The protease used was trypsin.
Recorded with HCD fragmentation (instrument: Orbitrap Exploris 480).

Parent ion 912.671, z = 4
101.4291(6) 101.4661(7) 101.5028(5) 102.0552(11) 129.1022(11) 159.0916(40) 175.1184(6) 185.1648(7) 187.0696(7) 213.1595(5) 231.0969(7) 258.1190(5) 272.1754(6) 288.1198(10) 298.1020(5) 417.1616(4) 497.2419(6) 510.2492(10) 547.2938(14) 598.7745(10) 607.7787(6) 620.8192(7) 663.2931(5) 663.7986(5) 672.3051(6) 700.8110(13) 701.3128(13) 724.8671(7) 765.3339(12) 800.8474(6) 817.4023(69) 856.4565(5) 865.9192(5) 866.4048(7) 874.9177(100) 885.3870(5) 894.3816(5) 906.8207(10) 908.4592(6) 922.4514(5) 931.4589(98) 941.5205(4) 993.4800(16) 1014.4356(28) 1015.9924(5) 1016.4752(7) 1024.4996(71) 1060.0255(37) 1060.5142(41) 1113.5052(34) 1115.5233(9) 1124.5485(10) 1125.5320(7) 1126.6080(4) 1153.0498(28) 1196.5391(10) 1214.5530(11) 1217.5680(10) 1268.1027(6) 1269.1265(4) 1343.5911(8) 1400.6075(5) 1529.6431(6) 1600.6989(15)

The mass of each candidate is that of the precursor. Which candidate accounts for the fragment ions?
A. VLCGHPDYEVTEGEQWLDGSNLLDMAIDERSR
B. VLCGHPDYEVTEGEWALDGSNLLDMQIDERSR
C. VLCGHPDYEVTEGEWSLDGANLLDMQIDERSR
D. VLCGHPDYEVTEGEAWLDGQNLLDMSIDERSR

The answer is D, VLCGHPDYEVTEGEAWLDGQNLLDMSIDERSR. Matched b and y ions per candidate: 20 for A, 23 for B, 20 for C and 29 for D.

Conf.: 99%
Interpreted peaks:
* 102.06 = immonium E
* 159.09 = immonium W
* 175.12 = y1
* 185.16 = a2
* 187.07 = int. EG
* 213.16 = b2
* 231.10 = int. TE
* 288.12 = int. TEG
* 417.16 = int. TEGE
* 497.24 = y8²⁺
* 510.25 = b5
* 547.29 = y4
* 598.77 = b11-H2O²⁺
* 607.78 = b11²⁺
* 663.29 = b12-H2O²⁺
* 663.80 = b12-H2O²⁺ iso1
* 672.31 = b12²⁺
* 700.81 = b13²⁺
* 701.31 = b13²⁺ iso1
* 724.87 = y12²⁺
* 765.33 = b14²⁺
* 800.85 = b15²⁺
* 817.40 = y14²⁺
* 865.92 = y15-H2O²⁺
* 866.40 = y15-NH3²⁺
* 874.92 = y15²⁺
* 885.39 = b8
* 922.45 = y16-H2O²⁺
* 931.46 = y16²⁺
* 993.48 = y8
* 1014.44 = b9
* 1015.99 = y17-NH3²⁺
* 1024.50 = y17²⁺
* 1060.03 = y18²⁺
* 1113.51 = b10
* 1115.52 = y19-H2O²⁺
* 1124.55 = y19²⁺
* 1153.05 = y20²⁺
* 1196.54 = b11-H2O
* 1214.55 = b11
* 1217.57 = y21²⁺
* 1268.10 = y22²⁺
* 1343.59 = b12
* 1400.61 = b13
* 1529.64 = b14
* 1600.70 = b15